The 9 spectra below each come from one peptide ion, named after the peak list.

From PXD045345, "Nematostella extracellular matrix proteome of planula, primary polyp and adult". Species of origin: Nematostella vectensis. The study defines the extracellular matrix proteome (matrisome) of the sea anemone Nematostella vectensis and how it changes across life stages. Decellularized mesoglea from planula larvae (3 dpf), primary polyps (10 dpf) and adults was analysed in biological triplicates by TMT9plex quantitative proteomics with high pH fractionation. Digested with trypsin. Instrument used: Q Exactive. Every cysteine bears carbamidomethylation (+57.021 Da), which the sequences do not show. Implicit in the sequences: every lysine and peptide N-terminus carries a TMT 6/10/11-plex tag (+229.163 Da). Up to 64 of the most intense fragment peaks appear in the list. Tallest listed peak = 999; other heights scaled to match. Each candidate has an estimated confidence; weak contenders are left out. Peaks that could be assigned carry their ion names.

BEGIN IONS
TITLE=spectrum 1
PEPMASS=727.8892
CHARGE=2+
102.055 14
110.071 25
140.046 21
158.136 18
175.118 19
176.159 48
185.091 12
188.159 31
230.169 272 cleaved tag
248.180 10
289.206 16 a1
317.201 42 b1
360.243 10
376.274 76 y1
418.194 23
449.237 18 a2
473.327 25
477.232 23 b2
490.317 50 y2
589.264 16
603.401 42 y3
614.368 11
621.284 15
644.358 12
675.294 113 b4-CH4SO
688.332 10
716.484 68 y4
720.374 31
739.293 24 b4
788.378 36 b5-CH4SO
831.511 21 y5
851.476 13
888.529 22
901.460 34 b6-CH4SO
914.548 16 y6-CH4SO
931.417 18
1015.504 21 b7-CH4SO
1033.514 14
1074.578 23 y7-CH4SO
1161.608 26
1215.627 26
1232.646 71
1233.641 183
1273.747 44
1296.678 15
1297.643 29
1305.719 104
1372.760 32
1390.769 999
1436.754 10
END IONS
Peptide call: SCM[+15.9949]DILNK 0.90
Modifications: oxidation on M3
Explained intensity: 31%
Backbone bonds with an ion: 7 of 7
Observed mass: 1453.764 Da

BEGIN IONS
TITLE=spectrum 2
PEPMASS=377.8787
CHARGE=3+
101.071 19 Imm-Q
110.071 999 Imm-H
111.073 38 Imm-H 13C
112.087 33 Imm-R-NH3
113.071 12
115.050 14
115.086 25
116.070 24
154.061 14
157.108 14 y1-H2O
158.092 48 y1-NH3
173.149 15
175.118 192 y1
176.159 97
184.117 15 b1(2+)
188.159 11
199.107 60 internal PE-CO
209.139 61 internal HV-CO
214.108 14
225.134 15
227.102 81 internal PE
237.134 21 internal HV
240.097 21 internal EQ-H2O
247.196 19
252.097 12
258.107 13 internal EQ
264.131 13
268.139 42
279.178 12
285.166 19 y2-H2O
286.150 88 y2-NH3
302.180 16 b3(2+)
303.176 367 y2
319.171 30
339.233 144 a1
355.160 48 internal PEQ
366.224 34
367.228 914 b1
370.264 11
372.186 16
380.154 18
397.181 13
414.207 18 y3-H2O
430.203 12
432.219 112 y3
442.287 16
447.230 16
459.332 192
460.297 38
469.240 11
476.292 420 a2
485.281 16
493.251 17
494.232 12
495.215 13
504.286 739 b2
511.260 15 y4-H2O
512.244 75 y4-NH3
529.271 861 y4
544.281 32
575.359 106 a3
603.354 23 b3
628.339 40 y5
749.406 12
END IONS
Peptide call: HHVPEQR 0.99
Modifications: only the fixed ones
Explained intensity: 87%
Backbone bonds with an ion: 6 of 6
Observed mass: 1130.614 Da

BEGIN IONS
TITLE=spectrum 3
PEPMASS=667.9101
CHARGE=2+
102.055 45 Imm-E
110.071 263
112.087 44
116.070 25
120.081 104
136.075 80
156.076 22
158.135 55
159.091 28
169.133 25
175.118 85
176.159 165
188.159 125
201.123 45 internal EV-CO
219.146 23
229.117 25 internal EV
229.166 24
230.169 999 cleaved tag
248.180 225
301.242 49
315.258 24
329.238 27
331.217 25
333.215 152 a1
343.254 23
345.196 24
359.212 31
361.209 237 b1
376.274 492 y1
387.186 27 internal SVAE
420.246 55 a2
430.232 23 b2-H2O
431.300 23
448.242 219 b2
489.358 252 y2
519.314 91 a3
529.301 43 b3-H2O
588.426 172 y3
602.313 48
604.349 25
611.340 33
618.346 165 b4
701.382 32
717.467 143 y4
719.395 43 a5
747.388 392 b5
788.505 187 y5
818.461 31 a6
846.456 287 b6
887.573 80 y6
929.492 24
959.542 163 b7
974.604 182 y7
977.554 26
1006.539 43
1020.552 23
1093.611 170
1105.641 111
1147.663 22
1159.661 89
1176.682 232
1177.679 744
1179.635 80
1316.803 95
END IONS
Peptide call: MSVAEVLK 0.99
Modifications: only the fixed ones
Explained intensity: 58%
Backbone bonds with an ion: 7 of 7
Observed mass: 1333.806 Da

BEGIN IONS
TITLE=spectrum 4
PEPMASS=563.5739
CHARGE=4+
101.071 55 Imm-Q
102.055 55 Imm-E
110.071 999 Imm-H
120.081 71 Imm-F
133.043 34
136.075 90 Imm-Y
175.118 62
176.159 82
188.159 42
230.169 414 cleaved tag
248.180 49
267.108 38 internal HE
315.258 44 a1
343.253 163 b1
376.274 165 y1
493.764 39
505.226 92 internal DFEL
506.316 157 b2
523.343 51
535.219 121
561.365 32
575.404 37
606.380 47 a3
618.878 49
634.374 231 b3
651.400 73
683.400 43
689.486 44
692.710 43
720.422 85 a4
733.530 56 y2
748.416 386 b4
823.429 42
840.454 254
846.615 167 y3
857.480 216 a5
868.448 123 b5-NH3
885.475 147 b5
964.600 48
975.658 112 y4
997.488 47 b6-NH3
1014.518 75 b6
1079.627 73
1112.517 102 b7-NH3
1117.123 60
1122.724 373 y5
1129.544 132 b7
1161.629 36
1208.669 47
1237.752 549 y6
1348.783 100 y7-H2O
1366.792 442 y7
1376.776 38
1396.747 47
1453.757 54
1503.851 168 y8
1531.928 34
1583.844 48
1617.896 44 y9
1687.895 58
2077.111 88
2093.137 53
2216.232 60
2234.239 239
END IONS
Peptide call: LYQNHEDFELKK 0.99
Modifications: only the fixed ones
Explained intensity: 74%
Backbone bonds with an ion: 11 of 11
Observed mass: 2250.266 Da

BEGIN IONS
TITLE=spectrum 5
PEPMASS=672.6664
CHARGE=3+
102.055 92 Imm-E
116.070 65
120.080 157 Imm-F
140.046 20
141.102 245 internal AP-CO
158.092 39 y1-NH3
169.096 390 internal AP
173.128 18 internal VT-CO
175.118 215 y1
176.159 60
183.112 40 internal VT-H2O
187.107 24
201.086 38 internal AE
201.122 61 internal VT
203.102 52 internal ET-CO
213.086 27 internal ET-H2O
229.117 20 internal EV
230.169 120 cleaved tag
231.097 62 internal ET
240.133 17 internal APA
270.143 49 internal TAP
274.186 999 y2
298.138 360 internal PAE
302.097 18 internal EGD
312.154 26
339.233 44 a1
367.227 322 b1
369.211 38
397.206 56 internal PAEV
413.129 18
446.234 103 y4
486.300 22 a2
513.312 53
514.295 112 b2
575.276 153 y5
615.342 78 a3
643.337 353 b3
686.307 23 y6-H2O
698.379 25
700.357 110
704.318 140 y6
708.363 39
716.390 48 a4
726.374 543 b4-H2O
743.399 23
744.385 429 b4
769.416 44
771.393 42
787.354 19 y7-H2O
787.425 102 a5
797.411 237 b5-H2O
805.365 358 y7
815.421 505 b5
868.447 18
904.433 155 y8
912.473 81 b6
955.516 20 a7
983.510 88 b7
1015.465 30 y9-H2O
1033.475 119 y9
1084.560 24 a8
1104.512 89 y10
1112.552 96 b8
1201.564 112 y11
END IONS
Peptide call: HFETAPAEVTEEGDVR 0.99
Modifications: only the fixed ones
Explained intensity: 93%
Backbone bonds with an ion: 14 of 15
Observed mass: 2014.977 Da

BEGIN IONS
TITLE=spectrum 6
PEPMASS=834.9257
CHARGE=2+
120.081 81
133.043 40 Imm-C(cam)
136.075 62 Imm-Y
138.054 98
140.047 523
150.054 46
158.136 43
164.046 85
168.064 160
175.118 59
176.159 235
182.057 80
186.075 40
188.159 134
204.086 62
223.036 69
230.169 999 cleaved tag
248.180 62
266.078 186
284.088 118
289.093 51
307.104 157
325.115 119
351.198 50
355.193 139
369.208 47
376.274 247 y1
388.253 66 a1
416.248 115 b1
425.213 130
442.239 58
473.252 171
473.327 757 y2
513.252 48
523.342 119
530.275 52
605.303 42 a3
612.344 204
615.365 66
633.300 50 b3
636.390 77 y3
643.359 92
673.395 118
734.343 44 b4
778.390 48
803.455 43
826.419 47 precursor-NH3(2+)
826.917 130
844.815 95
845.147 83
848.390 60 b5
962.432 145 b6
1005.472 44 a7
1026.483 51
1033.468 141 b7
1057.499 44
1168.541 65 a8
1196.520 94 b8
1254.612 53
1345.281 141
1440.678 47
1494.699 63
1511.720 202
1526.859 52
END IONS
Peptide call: WGCTNNAYPK 0.99
Modifications: only the fixed ones
Explained intensity: 39%
Backbone bonds with an ion: 8 of 9
Observed mass: 1667.837 Da

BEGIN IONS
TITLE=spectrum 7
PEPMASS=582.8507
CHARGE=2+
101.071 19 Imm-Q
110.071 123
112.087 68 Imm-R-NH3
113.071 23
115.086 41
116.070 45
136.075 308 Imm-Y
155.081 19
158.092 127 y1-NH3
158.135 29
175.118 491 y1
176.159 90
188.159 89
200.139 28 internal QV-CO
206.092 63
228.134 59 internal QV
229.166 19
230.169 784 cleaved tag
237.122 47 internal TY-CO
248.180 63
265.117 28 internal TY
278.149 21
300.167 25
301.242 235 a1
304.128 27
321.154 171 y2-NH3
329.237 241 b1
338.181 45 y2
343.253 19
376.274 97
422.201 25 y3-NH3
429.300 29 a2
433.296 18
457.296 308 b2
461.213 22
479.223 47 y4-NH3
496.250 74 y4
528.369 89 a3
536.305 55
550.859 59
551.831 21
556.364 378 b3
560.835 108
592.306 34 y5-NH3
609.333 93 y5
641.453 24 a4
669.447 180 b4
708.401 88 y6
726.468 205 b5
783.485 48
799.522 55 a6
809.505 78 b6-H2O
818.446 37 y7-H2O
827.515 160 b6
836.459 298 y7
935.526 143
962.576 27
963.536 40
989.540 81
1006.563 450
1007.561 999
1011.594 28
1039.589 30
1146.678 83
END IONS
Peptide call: VQVIGTYR 0.99
Modifications: only the fixed ones
Explained intensity: 62%
Backbone bonds with an ion: 7 of 7
Observed mass: 1163.687 Da

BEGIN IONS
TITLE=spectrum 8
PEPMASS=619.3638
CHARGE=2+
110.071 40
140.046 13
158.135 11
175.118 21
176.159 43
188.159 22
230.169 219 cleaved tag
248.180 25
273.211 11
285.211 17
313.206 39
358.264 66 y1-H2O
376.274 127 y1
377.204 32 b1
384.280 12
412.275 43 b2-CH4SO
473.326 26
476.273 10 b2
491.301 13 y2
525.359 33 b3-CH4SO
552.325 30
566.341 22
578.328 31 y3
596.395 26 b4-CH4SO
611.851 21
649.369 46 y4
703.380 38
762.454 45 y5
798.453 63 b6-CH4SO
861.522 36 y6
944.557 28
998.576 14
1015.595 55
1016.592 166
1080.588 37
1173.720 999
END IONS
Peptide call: M[+15.9949]VLASDK 0.90
Modifications: oxidation on M1
Explained intensity: 32%
Backbone bonds with an ion: 6 of 6
Observed mass: 1236.713 Da

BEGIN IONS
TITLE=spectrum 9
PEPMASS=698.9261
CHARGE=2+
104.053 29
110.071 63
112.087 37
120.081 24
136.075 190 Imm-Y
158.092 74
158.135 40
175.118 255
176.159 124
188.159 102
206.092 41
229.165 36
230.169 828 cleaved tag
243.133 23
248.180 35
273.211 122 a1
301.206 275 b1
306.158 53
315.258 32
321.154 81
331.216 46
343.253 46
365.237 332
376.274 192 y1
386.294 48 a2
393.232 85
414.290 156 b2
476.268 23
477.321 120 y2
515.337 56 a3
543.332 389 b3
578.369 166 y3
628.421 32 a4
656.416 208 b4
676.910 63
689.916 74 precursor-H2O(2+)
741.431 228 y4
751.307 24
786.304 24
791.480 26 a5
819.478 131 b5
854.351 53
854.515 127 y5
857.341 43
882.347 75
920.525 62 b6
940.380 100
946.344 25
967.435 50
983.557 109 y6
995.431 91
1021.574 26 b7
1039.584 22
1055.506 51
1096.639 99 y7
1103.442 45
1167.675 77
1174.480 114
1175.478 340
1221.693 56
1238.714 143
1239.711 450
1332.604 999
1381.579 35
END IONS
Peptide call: ALEIYTTK 0.99
Modifications: only the fixed ones
Explained intensity: 45%
Backbone bonds with an ion: 7 of 7
Observed mass: 1395.838 Da